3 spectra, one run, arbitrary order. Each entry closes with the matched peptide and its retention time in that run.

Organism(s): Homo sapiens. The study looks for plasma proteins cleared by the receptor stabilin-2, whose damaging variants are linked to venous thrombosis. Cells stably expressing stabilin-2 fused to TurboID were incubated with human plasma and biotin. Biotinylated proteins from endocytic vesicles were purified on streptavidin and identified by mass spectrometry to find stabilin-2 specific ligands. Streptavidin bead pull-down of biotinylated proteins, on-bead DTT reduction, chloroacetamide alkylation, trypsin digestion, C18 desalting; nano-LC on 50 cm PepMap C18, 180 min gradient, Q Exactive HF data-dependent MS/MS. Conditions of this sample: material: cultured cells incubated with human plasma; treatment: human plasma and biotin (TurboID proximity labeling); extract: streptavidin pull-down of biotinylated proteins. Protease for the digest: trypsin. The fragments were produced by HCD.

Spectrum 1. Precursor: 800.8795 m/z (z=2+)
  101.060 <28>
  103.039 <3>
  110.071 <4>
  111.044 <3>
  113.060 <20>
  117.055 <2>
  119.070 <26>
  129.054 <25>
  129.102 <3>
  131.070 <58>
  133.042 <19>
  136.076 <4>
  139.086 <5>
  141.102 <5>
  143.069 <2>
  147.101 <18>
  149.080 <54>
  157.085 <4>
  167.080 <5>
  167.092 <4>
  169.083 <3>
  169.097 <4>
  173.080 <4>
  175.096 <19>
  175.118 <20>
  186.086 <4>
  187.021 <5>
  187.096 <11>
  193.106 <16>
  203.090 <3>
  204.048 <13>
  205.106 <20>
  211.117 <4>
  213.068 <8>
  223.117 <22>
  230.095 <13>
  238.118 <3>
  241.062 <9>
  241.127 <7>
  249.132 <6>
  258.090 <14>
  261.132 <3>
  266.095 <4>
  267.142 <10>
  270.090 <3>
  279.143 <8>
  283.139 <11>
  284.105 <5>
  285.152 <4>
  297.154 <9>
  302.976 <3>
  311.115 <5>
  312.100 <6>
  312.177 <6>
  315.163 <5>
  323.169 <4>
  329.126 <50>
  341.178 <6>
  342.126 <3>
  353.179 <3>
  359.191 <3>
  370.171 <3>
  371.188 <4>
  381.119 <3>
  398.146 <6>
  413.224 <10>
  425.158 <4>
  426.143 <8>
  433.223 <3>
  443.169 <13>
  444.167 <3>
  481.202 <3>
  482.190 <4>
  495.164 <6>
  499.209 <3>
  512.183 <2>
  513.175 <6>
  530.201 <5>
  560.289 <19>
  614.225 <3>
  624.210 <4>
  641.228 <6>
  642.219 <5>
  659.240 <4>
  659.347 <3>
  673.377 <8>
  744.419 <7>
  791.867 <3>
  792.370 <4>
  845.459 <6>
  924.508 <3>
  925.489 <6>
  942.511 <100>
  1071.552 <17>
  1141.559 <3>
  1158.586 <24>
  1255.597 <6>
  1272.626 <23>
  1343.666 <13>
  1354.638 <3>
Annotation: y1 = 175.118, y2 = 312.177, y3 = 413.224, y4 = 560.289, y5 = 673.377, y6 = 744.419, y7 = 845.459, y8 = 942.511, y9 = 1071.552, y10 = 1158.586, y11 = 1272.626, y12 = 1343.666, b2 = 258.090, b3 = 329.126, b4 = 443.169, b5 = 530.201, b6 = 659.240, y8-H2O = 924.508, y8-NH3 = 925.489, y10-NH3 = 1141.559, y11-NH3 = 1255.597, b3-H2O = 311.115, b4-H2O = 425.158, b4-NH3 = 426.143, b5-NH3 = 513.175, b6-H2O = 641.228, b6-NH3 = 642.219, a1 = 133.042, a2 = 230.095, p-H2O 2+ = 791.867, p-NH3 2+ = 792.370, internal-PA-CO = 141.102, internal-PA = 169.097, internal-AN = 186.086, internal-PAN = 283.139, internal-PANS = 370.171, internal-PANSE = 499.209, Imm-H = 110.071
Peptide candidates:
1. C[Carbamidomethyl]PANSEPTALFTHR: 99%
RT: 42.5 min

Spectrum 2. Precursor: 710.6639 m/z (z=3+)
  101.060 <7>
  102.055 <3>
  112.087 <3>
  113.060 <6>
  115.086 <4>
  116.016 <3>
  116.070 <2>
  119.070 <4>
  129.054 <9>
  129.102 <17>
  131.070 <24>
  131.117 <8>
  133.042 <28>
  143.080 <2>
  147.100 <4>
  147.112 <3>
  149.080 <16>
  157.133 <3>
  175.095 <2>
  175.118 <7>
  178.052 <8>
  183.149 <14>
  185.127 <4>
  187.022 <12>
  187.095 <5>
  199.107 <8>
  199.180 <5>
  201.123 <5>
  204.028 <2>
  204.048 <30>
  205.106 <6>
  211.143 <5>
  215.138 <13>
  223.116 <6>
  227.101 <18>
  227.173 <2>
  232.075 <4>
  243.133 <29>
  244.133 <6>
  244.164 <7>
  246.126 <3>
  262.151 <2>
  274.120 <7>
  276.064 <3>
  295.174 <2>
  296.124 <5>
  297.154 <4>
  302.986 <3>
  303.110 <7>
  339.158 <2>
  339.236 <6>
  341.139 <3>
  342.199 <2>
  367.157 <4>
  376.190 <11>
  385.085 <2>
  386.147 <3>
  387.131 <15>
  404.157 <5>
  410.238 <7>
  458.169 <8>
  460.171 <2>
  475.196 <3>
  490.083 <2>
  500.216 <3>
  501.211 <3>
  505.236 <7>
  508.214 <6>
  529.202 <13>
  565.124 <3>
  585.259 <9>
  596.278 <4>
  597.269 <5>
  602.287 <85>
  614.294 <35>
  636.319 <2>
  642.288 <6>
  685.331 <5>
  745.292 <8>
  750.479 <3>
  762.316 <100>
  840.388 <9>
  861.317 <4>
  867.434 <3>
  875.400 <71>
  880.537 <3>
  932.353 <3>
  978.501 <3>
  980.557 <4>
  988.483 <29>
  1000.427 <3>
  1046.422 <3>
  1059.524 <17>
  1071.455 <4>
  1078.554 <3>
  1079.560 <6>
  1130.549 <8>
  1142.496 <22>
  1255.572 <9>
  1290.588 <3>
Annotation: y1 = 175.118, y2 = 262.151, y3 = 376.190, y4 = 505.236, y5 = 602.287, y6 = 762.316, y7 = 875.400, y8 = 988.483, y9 = 1059.524, y10 = 1130.549, y11 = 1290.588, b2 = 276.064, b3 = 404.157, b4 = 501.211, b5 = 614.294, b7 = 840.388, b8 = 1000.427, b9 = 1071.455, b10 = 1142.496, b11 = 1255.572, y5-NH3 = 585.259, y6-NH3 = 745.292, b3-H2O = 386.147, b3-NH3 = 387.131, b5-H2O = 596.278, b5-NH3 = 597.269, a1 = 133.042, internal-AA-CO = 115.086, internal-AA = 143.080, internal-AL-CO = 157.133, internal-PI-CO = 183.149, internal-AL = 185.127, internal-PE-CO = 199.107, internal-LL-CO = 199.180, internal-PI = 211.143, internal-PE = 227.101, internal-LL = 227.173, internal-C[Carbamidomethyl]A = 232.075, internal-LC[Carbamidomethyl]-CO = 246.126, internal-LC[Carbamidomethyl] = 274.120, internal-C[Carbamidomethyl]AA = 303.110, internal-KPI = 339.236, internal-PEC[Carbamidomethyl]A = 458.169, internal-IPEC[Carbamidomethyl] = 500.216, internal-PEC[Carbamidomethyl]AA = 529.202, internal-PEC[Carbamidomethyl]AAL = 642.288, Imm-E = 102.055, Imm-R-NH3 = 112.087
Peptide candidates:
1. C[Carbamidomethyl]DKPIPEC[Carbamidomethyl]AALLC[Carbamidomethyl]PENSR: 99%
RT: 46.1 min

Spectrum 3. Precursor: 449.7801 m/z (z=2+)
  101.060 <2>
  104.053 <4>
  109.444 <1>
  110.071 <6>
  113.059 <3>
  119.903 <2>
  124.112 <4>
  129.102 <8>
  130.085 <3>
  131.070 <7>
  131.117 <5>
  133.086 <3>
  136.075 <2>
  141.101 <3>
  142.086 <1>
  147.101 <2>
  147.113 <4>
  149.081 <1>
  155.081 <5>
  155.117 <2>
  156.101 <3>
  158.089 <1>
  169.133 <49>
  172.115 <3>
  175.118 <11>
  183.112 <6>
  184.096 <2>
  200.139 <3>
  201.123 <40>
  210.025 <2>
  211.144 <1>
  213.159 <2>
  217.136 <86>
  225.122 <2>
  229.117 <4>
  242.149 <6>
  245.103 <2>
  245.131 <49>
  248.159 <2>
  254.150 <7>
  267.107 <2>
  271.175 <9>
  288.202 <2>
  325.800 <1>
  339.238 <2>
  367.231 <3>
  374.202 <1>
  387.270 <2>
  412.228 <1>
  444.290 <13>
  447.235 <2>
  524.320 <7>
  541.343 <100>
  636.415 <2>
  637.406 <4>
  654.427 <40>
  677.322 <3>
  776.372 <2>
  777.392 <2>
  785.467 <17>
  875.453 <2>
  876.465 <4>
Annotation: y1 = 175.118, y2 = 288.202, y3 = 387.270, y4 = 444.290, y5 = 541.343, y5 2+ = 271.175, y6 = 654.427, y7 = 785.467, b2 = 245.131, y5-NH3 = 524.320, y6-NH3 = 637.406, a2 = 217.136, internal-PG = 155.081, internal-LP = 211.144, internal-VL = 213.159, internal-PGV = 254.150, internal-LPGV = 367.231, Imm-M = 104.053
Peptide candidates:
1. IMLPGVLR: 99%
RT: 51.1 min